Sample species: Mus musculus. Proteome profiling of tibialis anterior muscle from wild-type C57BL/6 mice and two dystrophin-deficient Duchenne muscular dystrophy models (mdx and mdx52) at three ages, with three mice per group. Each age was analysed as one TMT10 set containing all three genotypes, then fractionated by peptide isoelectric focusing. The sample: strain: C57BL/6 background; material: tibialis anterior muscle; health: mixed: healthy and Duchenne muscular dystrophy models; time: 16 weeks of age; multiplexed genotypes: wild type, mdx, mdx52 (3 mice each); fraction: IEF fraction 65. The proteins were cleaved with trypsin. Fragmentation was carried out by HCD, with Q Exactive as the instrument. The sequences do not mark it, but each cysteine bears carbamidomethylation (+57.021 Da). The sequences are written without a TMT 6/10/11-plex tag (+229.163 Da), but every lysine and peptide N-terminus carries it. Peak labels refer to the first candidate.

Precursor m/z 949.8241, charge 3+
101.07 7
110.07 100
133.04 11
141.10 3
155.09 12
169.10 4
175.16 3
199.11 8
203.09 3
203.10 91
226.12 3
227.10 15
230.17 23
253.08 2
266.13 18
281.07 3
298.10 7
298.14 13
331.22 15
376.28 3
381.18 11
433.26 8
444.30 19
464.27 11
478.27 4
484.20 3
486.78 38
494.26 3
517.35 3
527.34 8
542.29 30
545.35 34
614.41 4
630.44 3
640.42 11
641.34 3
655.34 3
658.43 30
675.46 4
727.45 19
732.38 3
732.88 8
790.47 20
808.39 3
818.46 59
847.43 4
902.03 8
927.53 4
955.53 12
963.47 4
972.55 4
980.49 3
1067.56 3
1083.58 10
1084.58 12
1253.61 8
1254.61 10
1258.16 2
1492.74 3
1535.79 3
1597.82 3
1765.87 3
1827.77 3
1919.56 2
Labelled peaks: 203.10 [y2]; 1253.61 [y12]; 331.22 [b1]; 444.30 [b2]; 545.35 [b3]; 658.43 [b4]; 818.46 [b5]; 955.53 [b6]; 478.27 [b6(2+)]; 1083.58 [b7]; 542.29 [b7(2+)]; 655.34 [b9(2+)]; 527.34 [b3-18]; 640.42 [b4-18]; 732.38 [b11-18(2+)]; 517.35 [a3]; 630.44 [a4]; 790.47 [a5]; 927.53 [a6]; 141.10 [int. PA-28]; 169.10 [int. PA]; 199.11 [int. PE-28]; 226.12 [int. QP]; 227.10 [int. PE]; 266.13 [int. HQ]; 298.10 [int. CH]; 298.14 [int. PEA]; 484.20 [int. PQEE]; 101.07 [imm(Q)]; 110.07 [imm(H)]; 133.04 [imm(C(cam))]; 230.17 [cleaved tag]; 1084.58 [b7 13C]; 1254.61 [y12 13C]
Peptide call: TLTLCHQPEATLPARPQEEATAPS
Confidence: fairly high, 90%
Modified residues: only the fixed ones | Monoisotopic mass: 2846.4435 Da | Share of listed intensity explained: 77% | Backbone bonds with an ion: 10 of 23 | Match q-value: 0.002 | Measured neutral mass: 2846.450 Da | Stretches of unproven order: P8-E9, A10-L12, P13-A22, P23-S24